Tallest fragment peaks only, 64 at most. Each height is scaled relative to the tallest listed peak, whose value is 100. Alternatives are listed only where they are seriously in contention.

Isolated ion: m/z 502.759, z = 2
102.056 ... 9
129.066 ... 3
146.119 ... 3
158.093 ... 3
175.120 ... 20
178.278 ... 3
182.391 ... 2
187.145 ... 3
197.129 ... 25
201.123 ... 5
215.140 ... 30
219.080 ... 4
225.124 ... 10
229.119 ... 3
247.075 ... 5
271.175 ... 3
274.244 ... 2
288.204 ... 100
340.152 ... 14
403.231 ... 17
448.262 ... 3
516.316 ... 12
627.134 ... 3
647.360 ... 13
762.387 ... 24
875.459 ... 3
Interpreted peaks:
175.120	y1
288.204	y2
403.231	y3
516.316	y4
647.360	y5
762.387	y6
875.459	y7
158.093	y1-NH3
271.175	y2-NH3
225.124	b2-H2O
340.152	b3-H2O
102.056	a1
215.140	a2
201.123	internal ID-CO
219.080	internal DM-CO
229.119	internal ID
247.075	internal DM
Proposed peptide: EIDMLDIR (prob. 50%); else ELDMLDIR (prob. 50%)
These differ only by I and L, which have the same mass.
Precursor neutral mass: 1003.503 Da

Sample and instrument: Species: Homo sapiens. Label-free global proteomics of surgically resected meningioma tissue and non-tumor controls (dura and arachnoid mater) from individual patients, analysed by WHO grade and radiological parameters to find prognostic markers. This deposit contains a single run from a meningioma tissue sample. The sample: material: brain tumor tissue; clinical group: meningioma. Proteins were proteolysed with trypsin. Peptides were fragmented with HCD and the spectra were recorded on Q Exactive.